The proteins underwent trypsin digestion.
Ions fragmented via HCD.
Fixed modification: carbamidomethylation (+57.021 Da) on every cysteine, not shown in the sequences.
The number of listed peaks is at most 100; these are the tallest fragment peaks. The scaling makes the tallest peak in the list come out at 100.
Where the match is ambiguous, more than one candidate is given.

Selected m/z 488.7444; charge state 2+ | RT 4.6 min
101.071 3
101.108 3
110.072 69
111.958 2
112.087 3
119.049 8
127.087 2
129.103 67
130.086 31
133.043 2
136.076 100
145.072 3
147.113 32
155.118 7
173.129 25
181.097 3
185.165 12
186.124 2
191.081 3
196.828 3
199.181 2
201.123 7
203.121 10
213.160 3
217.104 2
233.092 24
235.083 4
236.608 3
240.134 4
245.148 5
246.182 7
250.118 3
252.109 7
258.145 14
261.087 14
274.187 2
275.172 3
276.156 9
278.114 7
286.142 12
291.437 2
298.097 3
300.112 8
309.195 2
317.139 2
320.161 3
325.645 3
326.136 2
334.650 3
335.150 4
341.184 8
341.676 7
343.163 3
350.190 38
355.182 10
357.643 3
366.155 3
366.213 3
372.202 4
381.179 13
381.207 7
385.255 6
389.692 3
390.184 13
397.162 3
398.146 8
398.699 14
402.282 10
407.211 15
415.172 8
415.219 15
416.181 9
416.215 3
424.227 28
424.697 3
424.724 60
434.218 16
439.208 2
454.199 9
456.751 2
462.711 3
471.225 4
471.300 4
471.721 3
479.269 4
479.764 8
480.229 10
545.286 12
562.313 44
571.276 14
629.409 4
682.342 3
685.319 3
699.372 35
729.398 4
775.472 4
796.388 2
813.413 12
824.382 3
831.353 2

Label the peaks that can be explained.
136.076 is immonium Y, 110.072 is immonium H, 129.103 is y1-H2O, 562.313 is y4, 350.190 is y5²⁺, 699.372 is y5, 147.113 is y1, 130.086 is y1-NH3, 407.211 is y6²⁺, 398.699 is y6-NH3²⁺, 261.087 is b2-NH3, 813.413 is y6, 545.286 is y4-NH3, 402.282 is y3, 480.229 is precursor-NH3²⁺, 454.199 is internal HCR, 415.172 is b3, 398.146 is b3-NH3, 252.109 is internal NH, 278.114 is b2, 246.182 is y2, 341.676 is y5-NH3²⁺, 385.255 is y3-NH3, 682.342 is y5-NH3, 250.118 is a2, 101.108 is immonium K, 366.155 is b5²⁺, 112.087 is immonium R-NH3, 397.162 is b3-H2O, 298.097 is internal HC, 357.643 is b5-NH3²⁺, 133.043 is immonium C(cam), 317.139 is internal CR, 796.388 is y6-NH3

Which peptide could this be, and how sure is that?
YNHCRVK
Estimated confidence: high

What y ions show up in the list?
y1, y2, y3, y4, y5 and y6.

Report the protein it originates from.
UTP--glucose-1-phosphate uridylyltransferase (Ugp2, Q91ZJ5), residues 178 to 184.